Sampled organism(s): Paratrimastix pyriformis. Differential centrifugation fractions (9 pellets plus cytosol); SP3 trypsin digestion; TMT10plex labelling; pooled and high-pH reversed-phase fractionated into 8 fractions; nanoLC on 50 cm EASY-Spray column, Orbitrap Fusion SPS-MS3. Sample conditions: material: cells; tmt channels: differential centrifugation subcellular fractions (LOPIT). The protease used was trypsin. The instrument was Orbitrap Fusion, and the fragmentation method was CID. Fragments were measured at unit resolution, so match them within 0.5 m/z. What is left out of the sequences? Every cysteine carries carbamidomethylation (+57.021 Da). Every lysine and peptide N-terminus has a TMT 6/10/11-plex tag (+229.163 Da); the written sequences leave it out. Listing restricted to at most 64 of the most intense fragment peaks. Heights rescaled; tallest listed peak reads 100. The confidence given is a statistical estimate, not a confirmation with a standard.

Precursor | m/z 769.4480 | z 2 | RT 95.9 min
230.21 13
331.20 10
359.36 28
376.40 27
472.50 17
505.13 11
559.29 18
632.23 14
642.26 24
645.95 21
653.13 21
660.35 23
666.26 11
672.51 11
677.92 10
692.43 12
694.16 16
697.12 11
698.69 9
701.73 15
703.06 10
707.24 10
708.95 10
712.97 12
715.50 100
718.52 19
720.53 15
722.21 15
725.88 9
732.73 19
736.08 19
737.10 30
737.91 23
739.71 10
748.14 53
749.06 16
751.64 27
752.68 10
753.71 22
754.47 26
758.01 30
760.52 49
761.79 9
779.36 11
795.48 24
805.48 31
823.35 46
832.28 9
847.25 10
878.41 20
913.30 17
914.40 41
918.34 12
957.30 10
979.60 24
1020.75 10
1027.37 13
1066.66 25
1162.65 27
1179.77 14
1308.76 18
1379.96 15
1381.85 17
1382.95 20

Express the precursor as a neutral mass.
That works out to 1536.881 Da: (m/z − 1.00728) × 2.

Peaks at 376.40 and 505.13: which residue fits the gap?
For a gap of 128.73, the match is glutamate (E), with residue mass 129.04.

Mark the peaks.
y1 +K	376.40
y2 +E	505.13
y4 +PL	715.50
y5 +Y	878.41
y6 +T	979.60
y7 +S	1066.66
y8 +L	1179.77
b2 +EL	472.50
b3 +S	559.29
b4 +T	660.35
b5 +Y	823.35
b8 +PLE	1162.65
b4-18	642.26
b5-18	805.48
a1	331.20
b1 or y1-17	359.36
prec-18^2+	760.52

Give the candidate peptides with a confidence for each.
ELSTYPLEK, probability 0.99

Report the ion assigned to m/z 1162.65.
m/z 1162.65, ion b8, the first 8 residues (ELSTYPLE), charge 1+.